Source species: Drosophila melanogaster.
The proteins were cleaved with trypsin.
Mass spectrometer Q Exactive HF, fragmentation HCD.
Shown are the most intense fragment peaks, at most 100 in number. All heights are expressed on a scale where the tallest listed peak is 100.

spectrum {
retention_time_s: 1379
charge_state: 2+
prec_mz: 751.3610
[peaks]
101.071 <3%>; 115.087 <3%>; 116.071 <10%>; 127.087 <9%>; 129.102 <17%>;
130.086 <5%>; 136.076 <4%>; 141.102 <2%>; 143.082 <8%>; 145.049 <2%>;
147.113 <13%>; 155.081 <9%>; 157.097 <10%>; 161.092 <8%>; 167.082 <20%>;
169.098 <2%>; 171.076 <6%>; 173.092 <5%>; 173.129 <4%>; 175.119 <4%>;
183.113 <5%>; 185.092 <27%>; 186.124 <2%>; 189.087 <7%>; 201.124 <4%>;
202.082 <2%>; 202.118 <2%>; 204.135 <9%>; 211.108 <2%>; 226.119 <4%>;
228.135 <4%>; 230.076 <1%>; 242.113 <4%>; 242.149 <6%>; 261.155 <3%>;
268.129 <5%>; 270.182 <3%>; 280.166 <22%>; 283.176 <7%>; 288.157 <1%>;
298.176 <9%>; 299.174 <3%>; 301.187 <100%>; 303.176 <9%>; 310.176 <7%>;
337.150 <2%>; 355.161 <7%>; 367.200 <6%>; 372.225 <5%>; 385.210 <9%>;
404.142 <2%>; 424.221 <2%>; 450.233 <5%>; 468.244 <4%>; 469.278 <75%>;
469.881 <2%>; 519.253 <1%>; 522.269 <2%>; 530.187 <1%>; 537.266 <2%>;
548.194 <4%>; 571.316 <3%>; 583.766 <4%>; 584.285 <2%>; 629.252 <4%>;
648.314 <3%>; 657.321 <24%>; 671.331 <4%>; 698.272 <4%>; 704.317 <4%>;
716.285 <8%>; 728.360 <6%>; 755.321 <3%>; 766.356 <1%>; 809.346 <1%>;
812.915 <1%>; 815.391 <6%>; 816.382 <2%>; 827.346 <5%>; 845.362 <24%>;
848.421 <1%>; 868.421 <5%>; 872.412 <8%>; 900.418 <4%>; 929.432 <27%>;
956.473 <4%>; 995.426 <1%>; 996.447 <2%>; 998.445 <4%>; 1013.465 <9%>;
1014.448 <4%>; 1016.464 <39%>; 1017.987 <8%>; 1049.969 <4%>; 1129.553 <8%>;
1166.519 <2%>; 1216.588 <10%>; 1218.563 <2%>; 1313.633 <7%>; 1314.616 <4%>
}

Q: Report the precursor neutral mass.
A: In daltons, 1500.707, from (m/z − 1.00728) × 2.

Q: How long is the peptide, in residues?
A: Residues: 17.

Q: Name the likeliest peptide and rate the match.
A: STPSLSGGSGSDPAPGK
Confidence: 99%
Competing matches: none

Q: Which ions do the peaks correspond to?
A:
- 147.113: y1
- 204.135: y2
- 301.187: y3
- 372.225: y4
- 469.278: y5
- 671.331: y7
- 728.360: y8
- 815.391: y9
- 872.412: y10
- 929.432: y11
- 1016.464: y12
- 1129.553: y13
- 1216.588: y14
- 1313.633: y15
- 657.321: y15++
- 189.087: b2
- 129.102: y1-H2O
- 130.086: y1-NH3
- 186.124: y2-H2O
- 283.176: y3-H2O
- 998.445: y12-H2O
- 648.314: y15-H2O++
- 171.076: b2-H2O
- 268.129: b3-H2O
- 355.161: b4-H2O
- 468.244: b5-H2O
- 161.092: a2
- 127.087: int(PG-CO)
- 141.102: int(PA-CO)
- 155.081: int(PG)
- 157.097: int(PS-CO)
- 167.082: int(PS-H2O)
- 169.098: int(PA)
- 173.129: int(SL-CO)
- 183.113: int(SL-H2O)
- 185.092: int(PS)
- 201.124: int(SL)
- 202.082: int(SGG)
- 226.119: int(APG)
- 280.166: int(PSL-H2O)
- 288.157: int(SLS)
- 298.176: int(PSL)
- 385.210: int(PSLS)

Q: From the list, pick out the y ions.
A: y1, y2, y3, y4, y5, y7, y8, y9, y10, y11, y12, y13, y14 and y15.

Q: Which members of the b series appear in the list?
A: b2.

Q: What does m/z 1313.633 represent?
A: m/z 1313.633 is y15: the last 15 residues (PSLSGGSGSDPAPGK), charge 1+.